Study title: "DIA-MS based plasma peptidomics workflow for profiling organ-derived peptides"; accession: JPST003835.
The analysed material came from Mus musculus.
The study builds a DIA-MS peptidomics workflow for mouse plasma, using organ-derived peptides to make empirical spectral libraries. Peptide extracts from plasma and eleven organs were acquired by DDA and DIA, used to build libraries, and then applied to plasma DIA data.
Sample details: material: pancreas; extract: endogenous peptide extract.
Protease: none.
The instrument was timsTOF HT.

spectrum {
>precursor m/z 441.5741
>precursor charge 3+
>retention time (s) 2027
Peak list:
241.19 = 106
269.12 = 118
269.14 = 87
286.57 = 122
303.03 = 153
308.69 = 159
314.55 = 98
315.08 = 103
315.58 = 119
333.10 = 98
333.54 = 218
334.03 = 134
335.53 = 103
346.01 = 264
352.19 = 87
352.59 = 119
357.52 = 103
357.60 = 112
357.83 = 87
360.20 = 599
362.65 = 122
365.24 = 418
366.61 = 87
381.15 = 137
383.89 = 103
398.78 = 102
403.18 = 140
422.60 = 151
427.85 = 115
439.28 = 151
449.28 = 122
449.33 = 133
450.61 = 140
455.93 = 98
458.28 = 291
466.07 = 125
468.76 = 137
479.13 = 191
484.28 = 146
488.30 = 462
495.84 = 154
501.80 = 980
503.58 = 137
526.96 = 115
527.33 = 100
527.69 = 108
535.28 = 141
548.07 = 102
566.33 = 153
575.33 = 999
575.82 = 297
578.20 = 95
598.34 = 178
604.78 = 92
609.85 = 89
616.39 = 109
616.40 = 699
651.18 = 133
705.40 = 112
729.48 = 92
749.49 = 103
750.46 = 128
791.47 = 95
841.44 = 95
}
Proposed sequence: (+42.01)-MFSWLKKGGAR
Estimated confidence: 99%
Chemical formula: C61H95N17O14S | Matched intensity: 37% | Bonds covered: 7 of 10 | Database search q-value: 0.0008 | Species: Mus musculus | Measured neutral mass: 1321.700 Da | Residues whose order the peaks leave open: G8-R11
Fragment ions: 360.20 [y4], 488.30 [y5], 616.39 [y6], 308.69 [y6²⁺], 729.48 [y7], 365.24 [y7²⁺], 458.28 [y8²⁺], 501.80 [y9²⁺], 575.33 [y10²⁺], 566.33 [y10-H2O²⁺]